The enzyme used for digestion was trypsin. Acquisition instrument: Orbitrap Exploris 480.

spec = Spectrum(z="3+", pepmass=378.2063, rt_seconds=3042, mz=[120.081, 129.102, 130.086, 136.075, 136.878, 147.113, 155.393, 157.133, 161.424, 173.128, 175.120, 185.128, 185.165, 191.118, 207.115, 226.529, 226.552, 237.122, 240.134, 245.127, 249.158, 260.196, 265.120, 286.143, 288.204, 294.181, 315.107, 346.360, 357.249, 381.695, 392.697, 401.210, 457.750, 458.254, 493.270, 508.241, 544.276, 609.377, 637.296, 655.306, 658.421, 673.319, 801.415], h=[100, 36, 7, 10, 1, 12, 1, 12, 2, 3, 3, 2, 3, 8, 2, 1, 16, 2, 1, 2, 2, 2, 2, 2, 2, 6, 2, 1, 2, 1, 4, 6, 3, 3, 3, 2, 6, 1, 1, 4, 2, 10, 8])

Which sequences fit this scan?
FALKESYFK
Certainty: 99%

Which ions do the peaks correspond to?
147.113 is y1, 294.181 is y2, 544.276 is y4, 673.319 is y5, 801.415 is y6, 401.210 is y6^2, 457.750 is y7^2, 493.270 is y8^2, 129.102 is y1-H2O, 130.086 is y1-NH3, 655.306 is y5-H2O, 392.697 is y6-NH3^2, 191.118 is a2, 157.133 is AL-CO internal, 185.128 is AL internal, 508.241 is KESY internal, 120.081 is imm F, 136.075 is imm Y, 458.254 is y7^2 M+1

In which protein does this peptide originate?
2-amino-4-hydroxy-6-hydroxymethyldihydropteridine diphosphokinase (folK, A0ABX5QTM5), residues 45 to 53.

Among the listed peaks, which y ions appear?
y1, y2, y4, y5, y6, y7 and y8.

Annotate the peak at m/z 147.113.
m/z 147.113 is labelled y1, which refers to the last residue (K), charge 1+.